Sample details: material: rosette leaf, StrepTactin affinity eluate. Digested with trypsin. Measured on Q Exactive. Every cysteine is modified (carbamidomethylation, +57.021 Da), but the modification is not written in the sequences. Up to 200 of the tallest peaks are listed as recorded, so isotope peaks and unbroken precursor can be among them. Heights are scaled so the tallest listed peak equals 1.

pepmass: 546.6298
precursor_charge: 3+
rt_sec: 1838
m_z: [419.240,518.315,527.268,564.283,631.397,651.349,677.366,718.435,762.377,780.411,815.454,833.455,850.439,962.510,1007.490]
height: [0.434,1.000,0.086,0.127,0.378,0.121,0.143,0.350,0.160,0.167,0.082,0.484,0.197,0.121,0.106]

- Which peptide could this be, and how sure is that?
  1) SANKYLQDSIVLMR (confidence 0.99)

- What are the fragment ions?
    419.240 y3+
  518.315 y4+
  564.283 b5+
  631.397 y5+
  677.366 b6+
  718.435 y6+
  815.454 y7-H2O+
  833.455 y7+
  1007.490 b9+

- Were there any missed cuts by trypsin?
  The sequence shows 1: after K4.

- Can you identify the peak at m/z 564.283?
  You are looking at b5+ at m/z 564.283, which corresponds to the first 5 residues (SANKY), charge 1+.